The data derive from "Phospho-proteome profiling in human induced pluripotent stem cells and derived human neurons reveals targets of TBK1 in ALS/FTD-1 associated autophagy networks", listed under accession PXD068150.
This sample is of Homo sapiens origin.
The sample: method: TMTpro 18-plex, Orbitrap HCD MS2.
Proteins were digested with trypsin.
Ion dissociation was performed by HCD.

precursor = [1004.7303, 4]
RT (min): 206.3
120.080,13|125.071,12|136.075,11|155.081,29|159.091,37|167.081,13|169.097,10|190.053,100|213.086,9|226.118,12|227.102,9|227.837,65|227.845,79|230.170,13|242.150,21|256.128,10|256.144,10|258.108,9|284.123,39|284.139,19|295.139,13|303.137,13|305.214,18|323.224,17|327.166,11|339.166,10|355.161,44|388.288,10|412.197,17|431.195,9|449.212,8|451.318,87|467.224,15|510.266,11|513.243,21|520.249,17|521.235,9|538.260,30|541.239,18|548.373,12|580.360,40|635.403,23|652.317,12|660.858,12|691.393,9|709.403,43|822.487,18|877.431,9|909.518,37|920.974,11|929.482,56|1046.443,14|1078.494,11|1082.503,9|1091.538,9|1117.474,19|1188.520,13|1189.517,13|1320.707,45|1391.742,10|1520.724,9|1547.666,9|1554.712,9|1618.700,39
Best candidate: [+42.0106]-M[+15.9949]LQPGPHPPS[+79.9663]PQAAAPGEAWPGPSQAPWQSLEEK[+304.2071]
Confidence: good, 90%
Molecular formula: C171[13C]7H265N44[15N]2O56PS | Matched intensity: 65% | Backbone bonds with an ion: 13 of 33 | From protein: Isoform 2 of Zinc finger and BTB domain-containing protein 7B (ZBTB7B, O15156-2) | Position in protein: 1-34 | Species: Homo sapiens | Neutral mass: 4014.892 Da
Fragment matches: 190.053 (b1); 451.318 (y1); 929.482 (y14^2+); 1320.707 (y8); 355.161 (APGE internal); 709.403 (y3); 580.360 (y2); 1618.700 (b15); 284.123 (PGE internal); 159.091 (imm(W)); 909.518 (y5); 538.260 (PGPSQA internal); 155.081 (PG internal); 242.150 (LQ internal); 284.139 (WP internal); 822.487 (y4); 541.239 (PGEAW internal); 305.214 (whole tag); 412.197 (PWQ internal); 467.224 (PGPSQ internal); 303.137 (b2); 660.858 (y8^2+); 226.118 (QP internal); 920.974 (y14-NH3^2+); 169.097 (AP internal); 1391.742 (y9); 339.166 (PGPS internal); 256.144 (WP-CO internal); 1082.503 (b10-H3PO4); 258.108 (GEA internal); 431.195 (b3); 1554.712 (b15-CH4SO); 1520.724 (b15-H3PO4); 1547.666 (b14); 691.393 (y3-H2O)